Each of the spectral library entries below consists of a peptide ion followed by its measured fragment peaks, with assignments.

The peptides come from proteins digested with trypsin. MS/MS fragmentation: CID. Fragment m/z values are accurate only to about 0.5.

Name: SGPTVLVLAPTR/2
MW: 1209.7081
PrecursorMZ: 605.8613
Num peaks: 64
373.22 59 y3
424.15 35 b5-H2O
442.26 20 b5
444.23 89 y4
445.08 20 y4 13C
498.68 16
512.59 14
533.94 11 y10^2+
537.31 10 b6-H2O
539.15 11
540.42 12
544.10 10
549.82 100
551.06 23
552.29 13
553.40 14
555.32 21 b6
557.31 29 y5
558.28 18
569.23 13
570.17 30
571.10 23
572.04 13
573.61 11
574.78 13
578.41 25
579.36 26
580.28 22
583.52 16
584.81 13
585.99 49
587.39 34
588.44 68
589.40 24
593.37 24
594.46 27
595.54 22
596.50 96 prec-H2O^2+
597.30 77
617.34 14
636.34 13 b7-H2O
654.35 26 b7
655.47 11 b7 13C
656.44 28 y6
657.45 11 y6 13C
701.52 12
703.86 14
725.25 31
730.42 28
749.49 20
767.44 71 b8
768.48 18 b8 13C
769.54 65 y7
770.55 26 y7 13C
777.57 22
801.48 22
815.53 27
820.44 17 b9-H2O
821.53 12
838.47 54 b9
839.45 19 b9 13C
858.74 10
930.53 15
1001.46 22
Match probability: 0.99

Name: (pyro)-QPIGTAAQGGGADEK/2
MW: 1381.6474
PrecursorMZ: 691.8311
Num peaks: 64
272.06 34
276.18 12 y2
279.08 15
414.20 24
446.22 11
462.27 21 y4 or b5-H2O
480.26 22 b5
505.93 13
519.18 17 y5
531.33 69 y12^2+
533.25 25 b6-H2O
534.22 12
545.13 11
551.20 19 b6
552.16 13
576.25 15 y6
577.28 13
578.60 15
587.69 28
608.16 13
610.06 15
619.85 10
621.24 14
622.23 36 b7
623.28 11 b7 13C
627.39 13
628.30 35
633.30 60 y7
634.25 20 y7 13C
637.92 16
639.01 34
642.34 14
643.34 17
650.94 19
651.88 14
656.17 36
656.99 21
660.42 19
661.26 12
664.85 15
665.73 11
670.71 10
673.38 67
674.32 93
675.12 49
679.47 19
681.69 15
682.63 100 prec-H2O^2+
683.32 81
750.32 24 b8
751.27 12 b8 13C
761.32 23 y8
807.42 13 b9
832.41 47 y9
833.39 20 y9 13C
865.31 28
903.45 32 y10
904.35 13 y10 13C
937.46 13
992.38 12
997.34 17
1028.42 26
1099.46 11
1112.54 38
Match probability: 0.99